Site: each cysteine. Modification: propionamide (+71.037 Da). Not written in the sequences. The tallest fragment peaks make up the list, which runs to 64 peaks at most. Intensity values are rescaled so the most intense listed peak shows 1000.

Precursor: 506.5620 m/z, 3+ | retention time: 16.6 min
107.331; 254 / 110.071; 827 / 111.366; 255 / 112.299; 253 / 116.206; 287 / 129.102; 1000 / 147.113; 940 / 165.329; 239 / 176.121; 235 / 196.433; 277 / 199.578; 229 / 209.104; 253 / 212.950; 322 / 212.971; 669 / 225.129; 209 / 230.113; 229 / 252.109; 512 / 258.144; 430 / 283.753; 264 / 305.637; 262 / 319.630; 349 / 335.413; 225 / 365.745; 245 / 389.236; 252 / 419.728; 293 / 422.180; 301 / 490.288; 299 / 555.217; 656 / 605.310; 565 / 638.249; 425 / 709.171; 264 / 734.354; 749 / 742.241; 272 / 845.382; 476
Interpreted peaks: {"147.113": "y1 +K", "389.236": "y3 +LE", "490.288": "y4 +T", "605.310": "y5 +D", "734.354": "y6 +E", "252.109": "b2 +HN", "555.217": "b5 +TSD", "129.102": "y1-H2O", "258.144": "y2-H2O", "845.382": "y7-NH3", "422.180": "b4-H2O", "638.249": "b6-H2O", "319.630": "b6-H2O 2+", "230.113": "int TQ", "110.071": "imm H"}
Leading candidate: HNTSDTQEDTLEK - confident
Elemental formula: C60H96N18O28; Theoretical neutral mass: 1516.6641 Da; Cleavages seen: 7 of 12; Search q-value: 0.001; From protein: Interferon regulatory factor 3 (IRF3, Q4JF28); Protein positions: 129-141; Precursor neutral mass: 1516.664 Da; Residues the ladder does not order: H1-N2, T3-D5, T6-Q7, L11-E12

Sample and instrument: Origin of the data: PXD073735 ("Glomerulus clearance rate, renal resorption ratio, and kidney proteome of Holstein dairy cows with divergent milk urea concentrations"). The biological material was derived from Bos taurus. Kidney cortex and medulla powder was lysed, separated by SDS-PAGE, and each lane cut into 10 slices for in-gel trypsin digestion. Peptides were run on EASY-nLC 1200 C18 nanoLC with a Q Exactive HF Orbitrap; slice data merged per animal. Experimental condition: strain: German Holstein; material: kidney cortex and medulla; medium: total mixed ration, 15% crude protein. Proteolysis was carried out with trypsin. MS instrument: Q Exactive HF.